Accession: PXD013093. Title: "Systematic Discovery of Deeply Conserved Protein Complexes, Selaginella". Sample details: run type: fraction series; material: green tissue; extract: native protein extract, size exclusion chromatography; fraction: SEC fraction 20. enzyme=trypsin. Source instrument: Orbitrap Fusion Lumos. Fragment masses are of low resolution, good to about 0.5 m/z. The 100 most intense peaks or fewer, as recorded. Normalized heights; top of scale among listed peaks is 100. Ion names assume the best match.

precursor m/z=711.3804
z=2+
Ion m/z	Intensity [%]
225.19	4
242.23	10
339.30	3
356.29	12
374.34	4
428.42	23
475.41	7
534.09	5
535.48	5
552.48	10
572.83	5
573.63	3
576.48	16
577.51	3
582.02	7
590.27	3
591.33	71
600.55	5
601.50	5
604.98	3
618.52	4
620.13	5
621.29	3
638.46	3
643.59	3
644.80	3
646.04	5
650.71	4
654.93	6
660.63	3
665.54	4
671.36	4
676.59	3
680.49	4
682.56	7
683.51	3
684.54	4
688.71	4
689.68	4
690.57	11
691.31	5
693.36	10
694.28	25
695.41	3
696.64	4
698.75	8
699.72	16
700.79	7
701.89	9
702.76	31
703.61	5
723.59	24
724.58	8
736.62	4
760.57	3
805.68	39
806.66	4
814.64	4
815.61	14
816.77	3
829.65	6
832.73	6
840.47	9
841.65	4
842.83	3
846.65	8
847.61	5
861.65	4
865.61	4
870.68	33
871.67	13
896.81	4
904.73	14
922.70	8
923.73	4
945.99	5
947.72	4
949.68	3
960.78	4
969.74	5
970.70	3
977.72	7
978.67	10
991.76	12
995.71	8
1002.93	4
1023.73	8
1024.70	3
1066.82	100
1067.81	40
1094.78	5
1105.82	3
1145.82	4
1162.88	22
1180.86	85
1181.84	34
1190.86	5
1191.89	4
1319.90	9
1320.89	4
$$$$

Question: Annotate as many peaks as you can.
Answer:
ion	m/z
b2-NH3	225.19
b2	242.23
b3-NH3	339.30
b3	356.29
y4	374.34
y5	475.41
b5-NH3	535.48
b5	552.48
y6	576.48
y6 M+1	577.51
b6-NH3	682.56
b6-NH3 M+1	683.51
b6	699.72
b6 M+1	700.79
p-H2O^2	702.76
y7	723.59
y7 M+1	724.58
b7-NH3	829.65
b7	846.65
b7 M+1	847.61
y8	870.68
y8 M+1	871.67
b8	947.72
y9	969.74
y9 M+1	970.70
y10	1066.82
y10 M+1	1067.81
y11-H2O or a11	1162.88
y11	1180.86
y11 M+1	1181.84
b11	1190.86
b11 M+1	1191.89

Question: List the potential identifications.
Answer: LQNPVFFTTAAGR - high, 99%

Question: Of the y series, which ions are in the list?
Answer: y4, y5, y6, y7, y8, y9, y10 and y11.

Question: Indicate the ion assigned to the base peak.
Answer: Ion y10 is the peak at m/z 1066.82: the last 10 residues (PVFFTTAAGR), charge 1+.

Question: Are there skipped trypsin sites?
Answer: The peptide contains none.

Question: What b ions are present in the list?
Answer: b2, b3, b5, b6, b7, b8 and b11.